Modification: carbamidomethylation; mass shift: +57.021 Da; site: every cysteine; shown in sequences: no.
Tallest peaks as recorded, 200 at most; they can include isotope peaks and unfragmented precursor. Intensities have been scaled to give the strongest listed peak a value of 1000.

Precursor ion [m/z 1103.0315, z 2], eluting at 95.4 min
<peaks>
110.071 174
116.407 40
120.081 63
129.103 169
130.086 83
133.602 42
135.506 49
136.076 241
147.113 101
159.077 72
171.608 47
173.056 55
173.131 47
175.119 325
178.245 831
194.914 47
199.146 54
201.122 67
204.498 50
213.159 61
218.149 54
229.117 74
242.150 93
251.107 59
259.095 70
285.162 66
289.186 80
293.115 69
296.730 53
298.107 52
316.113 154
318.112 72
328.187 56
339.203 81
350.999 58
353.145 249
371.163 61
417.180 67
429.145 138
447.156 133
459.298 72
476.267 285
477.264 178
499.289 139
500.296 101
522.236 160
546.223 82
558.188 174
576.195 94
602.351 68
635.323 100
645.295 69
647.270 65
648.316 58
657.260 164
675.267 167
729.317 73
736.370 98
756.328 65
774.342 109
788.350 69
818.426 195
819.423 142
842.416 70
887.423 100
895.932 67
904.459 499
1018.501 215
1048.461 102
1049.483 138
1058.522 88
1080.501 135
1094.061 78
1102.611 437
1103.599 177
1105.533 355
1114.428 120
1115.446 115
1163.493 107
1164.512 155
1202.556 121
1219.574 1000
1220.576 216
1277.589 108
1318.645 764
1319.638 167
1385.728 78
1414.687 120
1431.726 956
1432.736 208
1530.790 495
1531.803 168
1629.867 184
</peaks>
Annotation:
175.12: y1
522.24: y4
635.32: y5
736.37: y6
904.46: y8
1018.50: y9
1105.53: y10
1219.57: y11
1318.65: y12
1431.73: y13
1530.79: y14
1629.87: y15
259.10: b2
316.11: b3
447.16: b4
576.20: b5
675.27: b6
774.34: b7
887.42: b8
1202.56: y11-NH3
298.11: b3-H2O
429.15: b4-H2O
558.19: b5-H2O
657.26: b6-H2O
756.33: b7-H2O
647.27: a6
199.15: internal VV
201.12: internal EV-CO
213.16: internal VL
229.12: internal EV
318.11: internal EGM
328.19: internal EVV
417.18: internal GMEV
1220.58: y11+i
1319.64: y12+i
1432.74: y13+i
1531.80: y14+i
Proposed sequence: EEGMEVVLVNSNPATIMTDR
Confidence: confident
Runners-up: n/a
Elemental formula: C91H153N25O34S2; Theoretical neutral mass: 2204.0453 Da; Precursor mass error: +1.4 ppm; Backbone bonds with an ion: 15 of 19; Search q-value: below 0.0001; Observed mass: 2204.048 Da

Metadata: Taxon: Moorella thermoacetica ATCC 39073. The sample: strain: ATCC 39073. Digestion: trypsin. Acquired on Orbitrap Fusion Lumos with HCD.